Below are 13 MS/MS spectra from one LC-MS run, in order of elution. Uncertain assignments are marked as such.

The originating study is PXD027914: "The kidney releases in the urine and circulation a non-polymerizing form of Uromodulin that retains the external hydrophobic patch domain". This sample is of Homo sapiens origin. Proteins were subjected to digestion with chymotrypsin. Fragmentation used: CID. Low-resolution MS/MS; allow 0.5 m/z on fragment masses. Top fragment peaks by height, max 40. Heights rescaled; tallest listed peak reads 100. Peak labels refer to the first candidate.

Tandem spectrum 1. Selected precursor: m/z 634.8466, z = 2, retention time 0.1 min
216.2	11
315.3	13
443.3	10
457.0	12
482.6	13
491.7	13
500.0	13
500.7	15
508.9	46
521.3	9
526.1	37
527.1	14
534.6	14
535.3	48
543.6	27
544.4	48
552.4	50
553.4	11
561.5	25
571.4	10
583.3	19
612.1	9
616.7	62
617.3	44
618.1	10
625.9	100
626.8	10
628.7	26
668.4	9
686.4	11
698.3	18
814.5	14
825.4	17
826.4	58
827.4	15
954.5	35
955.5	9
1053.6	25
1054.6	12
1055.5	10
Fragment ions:
583.3	y5+
698.3	y6+ +D
826.4	y7+ +K
954.5	y8+ +K
1053.6	y9+ +V
216.2	b2+ +SK
315.3	b3+ +V
443.3	b4+ +K
571.4	b5+ +K
686.4	b6+ +D
814.5	b7+ +K
508.9	b9++ +SD
552.4	b10++ +S
668.4	b6-H2O+
625.9	p-H2O++
827.4	y7+ M+1
955.5	y8+ M+1
1054.6	y9+ M+1
Likeliest peptide: SKVKKDKSDSF - 99%
Precursor mass error: +1.1 ppm
Matched intensity: 49%
Backbone bonds with an ion: 8 of 10
Source protein: Complement component C8 alpha chain (C8A, P07357)
Organism: Homo sapiens

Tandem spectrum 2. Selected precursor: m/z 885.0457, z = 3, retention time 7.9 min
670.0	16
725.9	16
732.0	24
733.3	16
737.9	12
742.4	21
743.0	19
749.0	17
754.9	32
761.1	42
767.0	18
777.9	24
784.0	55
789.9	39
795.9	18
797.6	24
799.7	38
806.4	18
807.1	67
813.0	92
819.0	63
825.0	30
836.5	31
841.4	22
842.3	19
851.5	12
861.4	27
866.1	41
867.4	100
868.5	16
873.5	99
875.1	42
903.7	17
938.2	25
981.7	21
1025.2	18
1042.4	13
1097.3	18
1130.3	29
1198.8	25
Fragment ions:
761.1	y8+
1042.4	y11+ +HGS
1130.3	y23++
1198.8	y24++ +H
799.7	y24+++
742.4	b14++
806.4	b15++ +Q
875.1	b16++ +H
903.7	b17++ +G
737.9	b22+++
767.0	b23+++ +S
795.9	b24+++ +S
825.0	b25+++ +S
Likeliest peptide: EQHGSRSGQSSRGEQHGSSSGSSSSY - 90%
Precursor mass error: +0.3 ppm
Matched intensity: 25%
Backbone bonds with an ion: 11 of 25
Source protein: Hornerin (HRNR, Q86YZ3)
Organism: Homo sapiens

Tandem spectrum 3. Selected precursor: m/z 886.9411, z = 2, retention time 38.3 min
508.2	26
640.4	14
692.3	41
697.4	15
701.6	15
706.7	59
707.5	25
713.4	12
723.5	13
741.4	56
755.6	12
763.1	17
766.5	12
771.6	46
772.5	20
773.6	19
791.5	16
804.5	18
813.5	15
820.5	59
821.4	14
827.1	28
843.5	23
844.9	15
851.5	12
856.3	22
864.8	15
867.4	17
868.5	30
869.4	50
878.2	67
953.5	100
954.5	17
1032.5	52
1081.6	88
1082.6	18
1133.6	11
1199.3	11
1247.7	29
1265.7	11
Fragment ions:
508.2	y4+
692.3	y6+ +PS
820.5	y7+ +K
1032.5	y9+ +PD
1133.6	y10+ +T
640.4	b5+
741.4	b6+ +T
953.5	b8+ +PD
1081.6	b9+ +K
1265.7	b11+ +PS
804.5	b14++ +PNM
723.5	b6-H2O+
1247.7	b11-H2O+
713.4	a6+
878.2	p-H2O++
954.5	b8+ M+1
1082.6	b9+ M+1
Likeliest peptide: NIRQQTPDKPSPNMF - 99%
Precursor mass error: +0.1 ppm
Matched intensity: 55%
Backbone bonds with an ion: 6 of 14
Source protein: Cadherin-13 (CDH13, P55290)
Organism: Homo sapiens

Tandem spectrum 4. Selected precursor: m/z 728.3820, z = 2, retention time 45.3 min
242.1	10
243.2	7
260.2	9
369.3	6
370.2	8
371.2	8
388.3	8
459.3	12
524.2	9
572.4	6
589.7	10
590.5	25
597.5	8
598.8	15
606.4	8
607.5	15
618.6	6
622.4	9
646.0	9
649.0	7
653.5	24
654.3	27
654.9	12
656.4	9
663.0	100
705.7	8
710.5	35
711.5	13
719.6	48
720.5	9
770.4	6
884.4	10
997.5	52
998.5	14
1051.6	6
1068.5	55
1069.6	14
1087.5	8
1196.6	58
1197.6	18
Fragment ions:
260.2	y2+ +QL
388.3	y3+ +Q
459.3	y4+ +A
572.4	y5+ +L
1087.5	y10+
622.4	y11++ +R
369.3	b3+ +VIR
656.4	b6+ +DGD
770.4	b7+ +N
884.4	b8+ +N
997.5	b9+ +L
1068.5	b10+ +A
1196.6	b11+ +Q
598.8	b11++
663.0	b12++ +Q
242.1	y2-H2O+
370.2	y3-H2O+
524.2	b5-NH3+
1051.6	b10-NH3+
719.6	p-H2O++
998.5	b9+ M+1
1069.6	b10+ M+1
1197.6	b11+ M+1
Likeliest peptide: VIRDGDNNLAQQL - 99%
Precursor mass error: +1.2 ppm
Matched intensity: 68%
Backbone bonds with an ion: 9 of 12
Source protein: Cubilin (CUBN, O60494)
Organism: Homo sapiens

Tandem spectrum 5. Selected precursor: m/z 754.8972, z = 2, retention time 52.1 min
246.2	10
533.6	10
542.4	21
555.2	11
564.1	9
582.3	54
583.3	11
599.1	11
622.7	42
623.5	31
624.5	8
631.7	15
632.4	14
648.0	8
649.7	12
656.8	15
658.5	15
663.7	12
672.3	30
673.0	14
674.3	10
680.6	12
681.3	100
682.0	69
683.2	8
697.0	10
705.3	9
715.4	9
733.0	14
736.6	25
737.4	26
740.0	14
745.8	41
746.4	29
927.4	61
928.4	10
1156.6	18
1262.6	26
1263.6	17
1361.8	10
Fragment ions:
582.3	y4+
1156.6	y10+
656.8	y11++ +R
705.3	y12++ +P
715.4	b7+
927.4	b9+ +PD
542.4	b10++ +R
599.1	b11++ +I
672.3	b12++ +F
648.0	y11-H2O++
745.8	p-H2O++
583.3	y4+ M+1
928.4	b9+ M+1
Likeliest peptide: VPRSSTSPDRIFF - 99%
Precursor mass error: +1.0 ppm
Matched intensity: 34%
Backbone bonds with an ion: 8 of 12
Source protein: Alpha-1B-glycoprotein (A1BG, P04217)
Organism: Homo sapiens

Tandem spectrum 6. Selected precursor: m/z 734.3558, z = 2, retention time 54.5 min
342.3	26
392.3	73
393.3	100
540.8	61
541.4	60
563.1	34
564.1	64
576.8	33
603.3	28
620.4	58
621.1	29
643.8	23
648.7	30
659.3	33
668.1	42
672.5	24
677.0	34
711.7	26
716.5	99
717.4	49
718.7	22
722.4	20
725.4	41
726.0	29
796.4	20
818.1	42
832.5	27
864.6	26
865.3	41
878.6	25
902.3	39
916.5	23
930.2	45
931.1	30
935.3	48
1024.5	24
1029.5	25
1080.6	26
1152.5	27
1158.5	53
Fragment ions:
796.4	y6+
1024.5	y8+ +EV
1152.5	y9+ +K
576.8	y9++
672.5	b5+
916.5	b7+ +ED
1029.5	b8+ +I
1158.5	b9+ +E
643.8	b10++ +K
878.6	y7-NH3+
725.4	p-H2O++
Likeliest peptide: WEKEVEDIEKY - 99%
Precursor mass error: +2.8 ppm
Matched intensity: 20%
Backbone bonds with an ion: 7 of 10
Source protein: Phosphoenolpyruvate carboxykinase, cytosolic [GTP] (PCK1, P35558)
Organism: Homo sapiens

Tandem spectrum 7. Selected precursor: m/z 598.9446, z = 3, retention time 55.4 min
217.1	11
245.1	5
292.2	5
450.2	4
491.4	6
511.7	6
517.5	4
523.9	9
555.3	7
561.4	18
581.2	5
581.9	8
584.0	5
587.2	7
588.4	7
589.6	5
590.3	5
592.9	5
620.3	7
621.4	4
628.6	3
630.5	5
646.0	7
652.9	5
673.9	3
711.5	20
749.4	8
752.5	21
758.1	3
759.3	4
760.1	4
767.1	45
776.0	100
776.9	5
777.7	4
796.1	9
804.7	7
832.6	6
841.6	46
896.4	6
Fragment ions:
292.2	y2+ +SW
491.4	y4+ +AK
620.3	y5+ +E
749.4	y6+ +E
896.4	y7+ +F
581.9	y9++ +HE
646.0	y10++ +K
711.5	y11++ +M
776.0	y12++ +E
841.6	y13++ +M
561.4	y13+++
245.1	b2+ +IM
450.2	b7++
523.9	b8++ +F
652.9	b10++ +EE
796.1	b13++ +AKS
767.1	y12-H2O++
217.1	a2+
752.5	b12++ or b6-H2O+
Likeliest peptide: IMEMKHEFEEAKSW - 99%
Precursor mass error: +0.2 ppm
Matched intensity: 77%
Backbone bonds with an ion: 11 of 13
Source protein: Mannosyl-oligosaccharide 1,2-alpha-mannosidase IA (MAN1A1, P33908)
Organism: Homo sapiens

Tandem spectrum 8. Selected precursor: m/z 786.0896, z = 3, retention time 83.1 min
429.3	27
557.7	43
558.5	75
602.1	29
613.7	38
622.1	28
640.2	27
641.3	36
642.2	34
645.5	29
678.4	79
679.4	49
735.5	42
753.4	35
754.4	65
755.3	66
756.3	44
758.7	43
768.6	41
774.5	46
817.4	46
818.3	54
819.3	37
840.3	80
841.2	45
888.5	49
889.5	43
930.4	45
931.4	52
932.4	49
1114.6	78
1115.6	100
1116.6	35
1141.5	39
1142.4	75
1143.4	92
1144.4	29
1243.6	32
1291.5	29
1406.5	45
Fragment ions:
678.4	y6+
888.5	y8+ +PL
1114.6	y10+ +PE
1143.4	y23++
622.1	b14++
429.3	a5+
840.3	b18++ or b10+
Likeliest peptide: ASGKIAAAGLDVTSPEPLPTNHPL - 60% or other - 40%

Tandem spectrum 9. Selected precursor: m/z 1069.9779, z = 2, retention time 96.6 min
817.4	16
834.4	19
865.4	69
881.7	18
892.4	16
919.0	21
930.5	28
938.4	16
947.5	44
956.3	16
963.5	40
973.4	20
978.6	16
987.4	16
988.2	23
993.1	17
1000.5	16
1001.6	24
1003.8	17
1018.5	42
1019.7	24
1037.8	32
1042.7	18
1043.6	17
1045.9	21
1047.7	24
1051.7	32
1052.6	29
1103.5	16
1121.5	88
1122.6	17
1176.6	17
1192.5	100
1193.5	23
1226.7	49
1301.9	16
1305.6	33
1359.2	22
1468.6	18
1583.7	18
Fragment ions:
963.5	y8+
1121.5	y10+ +GT
1192.5	y11+ +A
1305.6	y12+ +I
1468.6	y13+ +Y
1583.7	y14+ +D
834.4	b8+
947.5	b9+ +I
1018.5	b10+ +A
1176.6	b12+ +GT
987.4	b19++
1103.5	y10-H2O+
817.4	b8-NH3+
930.5	b9-NH3+
1000.5	b10-H2O+
1019.7	b10+ M+1
1122.6	y10+ M+1
1193.5	y11+ M+1
Likeliest peptide: ANAADIDYIAGTNNM[Oxidation]DGHIF - 90%
Precursor mass error: +1.8 ppm
Matched intensity: 52%
Backbone bonds with an ion: 7 of 19
Source protein: Bile salt-activated lipase (CEL, P19835)
Organism: Homo sapiens

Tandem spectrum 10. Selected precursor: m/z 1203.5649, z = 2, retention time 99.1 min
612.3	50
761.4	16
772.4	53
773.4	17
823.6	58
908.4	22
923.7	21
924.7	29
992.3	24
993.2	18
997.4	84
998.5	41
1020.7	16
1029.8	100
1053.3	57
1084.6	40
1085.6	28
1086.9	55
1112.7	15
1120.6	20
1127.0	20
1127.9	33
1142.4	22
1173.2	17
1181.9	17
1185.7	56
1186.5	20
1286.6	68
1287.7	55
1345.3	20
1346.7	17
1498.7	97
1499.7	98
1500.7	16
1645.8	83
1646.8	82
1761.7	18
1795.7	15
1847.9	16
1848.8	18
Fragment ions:
612.3	y5+
772.4	y6+ +C[Carbamidomethyl]
997.4	y8+ +PK
1084.6	y9+ +S
1185.7	y10+ +T
1286.6	y11+ +T
1498.7	y13+ +PD
1645.8	y14+ +F
823.6	y14++
1847.9	y16+ +SD
924.7	y16++
1029.8	y18++ +PI
1086.9	y19++ +N
761.4	b7+
908.4	b8+ +F
1120.6	b10+ +PD
1020.7	y18-H2O++
773.4	y6+ M+1
998.5	y8+ M+1
1085.6	y9+ M+1
1186.5	y10+ M+1
1287.7	y11+ M+1
1499.7	y13+ M+1
1646.8	y14+ M+1
1848.8	y16+ M+1
Likeliest peptide: SFNPISDFPDTTSPKC[Carbamidomethyl]PGRPW - 99%
Precursor mass error: +1.8 ppm
Matched intensity: 79%
Backbone bonds with an ion: 11 of 20
Source protein: Kininogen-1 (KNG1, P01042)
Organism: Homo sapiens

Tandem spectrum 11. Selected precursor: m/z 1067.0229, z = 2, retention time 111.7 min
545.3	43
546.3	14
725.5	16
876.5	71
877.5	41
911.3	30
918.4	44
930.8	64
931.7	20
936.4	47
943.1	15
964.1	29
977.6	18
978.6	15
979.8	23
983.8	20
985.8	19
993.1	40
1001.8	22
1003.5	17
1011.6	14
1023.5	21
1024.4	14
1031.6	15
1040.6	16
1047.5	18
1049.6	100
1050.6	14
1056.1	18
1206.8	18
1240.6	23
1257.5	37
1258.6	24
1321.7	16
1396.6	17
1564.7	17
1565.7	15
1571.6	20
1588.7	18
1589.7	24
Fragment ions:
545.3	y5+
876.5	y8+ +PSF
977.6	y9+ +T
725.5	y13++
1564.7	y14+ +D
1257.5	b11+
1588.7	b14+ +PSF
1240.6	b11-NH3+
1571.6	b14-NH3+
877.5	y8+ M+1
1258.6	b11+ M+1
1565.7	y14+ M+1
Likeliest peptide: NIDILDENDNTPSFPKSTL - 90%
Precursor mass error: +1.8 ppm
Matched intensity: 32%
Backbone bonds with an ion: 5 of 18
Source protein: Protocadherin Fat 4 (FAT4, Q6V0I7)
Organism: Homo sapiens

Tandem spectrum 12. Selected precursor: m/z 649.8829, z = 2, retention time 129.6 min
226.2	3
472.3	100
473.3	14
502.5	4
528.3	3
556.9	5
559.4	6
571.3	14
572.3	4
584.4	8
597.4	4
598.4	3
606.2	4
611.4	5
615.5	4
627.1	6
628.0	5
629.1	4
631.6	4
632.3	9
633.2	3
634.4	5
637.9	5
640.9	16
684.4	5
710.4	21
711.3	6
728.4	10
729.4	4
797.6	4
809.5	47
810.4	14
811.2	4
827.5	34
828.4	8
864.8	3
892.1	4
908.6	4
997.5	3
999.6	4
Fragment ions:
472.3	y4+
571.3	y5+ +V
684.4	y6+ +L
797.6	y7+ +L
999.6	y9+ +SD
556.9	y10++ +I
728.4	b7+
827.5	b8+ +V
597.4	b6-H2O+
710.4	b7-H2O+
809.5	b8-H2O+
640.9	p-H2O++
473.3	y4+ M+1
572.3	y5+ M+1
711.3	b7-H2O+ M+1
729.4	b7+ M+1
810.4	b8-H2O+ M+1
828.4	b8+ M+1
Likeliest peptide: VSISDLLVPKDL - 99%
Precursor mass error: +1.5 ppm
Matched intensity: 76%
Backbone bonds with an ion: 6 of 11
Source protein: Rab GDP dissociation inhibitor beta (GDI2, P50395)
Organism: Homo sapiens

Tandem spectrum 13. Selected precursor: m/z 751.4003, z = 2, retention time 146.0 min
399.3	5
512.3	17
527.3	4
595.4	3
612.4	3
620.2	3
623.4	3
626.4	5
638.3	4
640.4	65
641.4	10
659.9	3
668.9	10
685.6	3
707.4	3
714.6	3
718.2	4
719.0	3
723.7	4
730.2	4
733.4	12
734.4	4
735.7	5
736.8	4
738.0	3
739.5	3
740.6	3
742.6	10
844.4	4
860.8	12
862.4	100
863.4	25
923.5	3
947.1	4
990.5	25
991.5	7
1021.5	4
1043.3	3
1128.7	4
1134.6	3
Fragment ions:
862.4	y8+
990.5	y9+ +Q
512.3	b5+
640.4	b6+ +Q
1021.5	b10+
1134.6	b11+ +L
844.4	y8-H2O+
623.4	b6-NH3+
612.4	a6+
742.6	p-H2O++
641.4	b6+ M+1
863.4	y8+ M+1
991.5	y9+ M+1
Likeliest peptide: IIDAVQPGNILDSF - 90%
Precursor mass error: +2.4 ppm
Matched intensity: 70%
Backbone bonds with an ion: 4 of 13
Source protein: C-Jun-amino-terminal kinase-interacting protein 4 (SPAG9, O60271)
Organism: Homo sapiens